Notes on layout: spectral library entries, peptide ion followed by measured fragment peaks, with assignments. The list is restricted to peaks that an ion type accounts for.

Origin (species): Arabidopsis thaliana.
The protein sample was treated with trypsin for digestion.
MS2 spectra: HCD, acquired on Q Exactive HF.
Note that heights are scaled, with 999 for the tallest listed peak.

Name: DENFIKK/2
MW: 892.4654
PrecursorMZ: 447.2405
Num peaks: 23
84.045 299 imm(E-H2O)
84.081 756 imm(K-NH3)
86.097 740 imm(L/I)
87.056 245 imm(N)
88.040 506 a1
102.055 290 imm(E)
120.081 241 imm(F)
129.103 999 y1-H2O
130.087 379 y1-NH3
147.113 400 y1
217.082 696 a2
234.124 192 int(NF-CO)
242.185 130 int(IK)
245.077 283 b2
257.198 102 y2-H2O
262.119 199 int(NF)
275.208 334 y2
359.121 200 b3
375.203 132 int(NFI)
380.722 108 y6-H2O^2+
388.292 125 y3
535.363 87 y4
649.405 113 y5
Assignment confidence: high

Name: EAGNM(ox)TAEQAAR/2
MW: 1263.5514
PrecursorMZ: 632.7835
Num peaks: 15
172.072 206 int(GN)
173.093 211 a2
175.119 413 y1
183.077 117 b2-H2O
201.087 127 b2
246.156 234 y2
317.194 209 y3
445.252 596 y4
556.285 145 y5-H2O
574.298 816 y5
645.334 922 y6
728.375 383 y7-H2O
746.378 999 y7
829.418 395 y8-CH4SO
1000.482 154 y10-CH4SO
Assignment confidence: high

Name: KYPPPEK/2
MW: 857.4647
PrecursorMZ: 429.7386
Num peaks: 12
70.066 192 imm(P)
84.045 170 imm(E-H2O)
84.081 999 imm(K-NH3)
101.108 44 a1
102.055 98 imm(E)
129.103 702 y1-H2O
130.087 82 y1-NH3
136.076 186 imm(Y)
147.113 101 y1
373.209 85 y3
470.261 174 y4
567.315 109 y5
Assignment confidence: high

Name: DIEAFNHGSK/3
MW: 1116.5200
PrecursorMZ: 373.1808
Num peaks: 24
84.045 150 imm(E-H2O)
84.081 322 imm(K-NH3)
86.097 394 imm(L/I)
88.040 84 a1
102.055 87 imm(E)
110.072 167 imm(H)
120.081 450 imm(F)
129.103 187 y1-H2O
130.087 132 y1-NH3
147.113 146 y1
195.088 68 int(HG)
201.124 999 a2
229.120 25 b2
234.146 46 y2
252.109 55 int(NH)
291.165 120 y3
336.662 18 y6-NH3^2+
345.172 52 y6^2+
399.175 22 int(FNH)
410.214 19 y4-H2O
428.226 107 y4
525.240 48 y5-NH3
542.264 80 y5
689.341 62 y6
Assignment confidence: high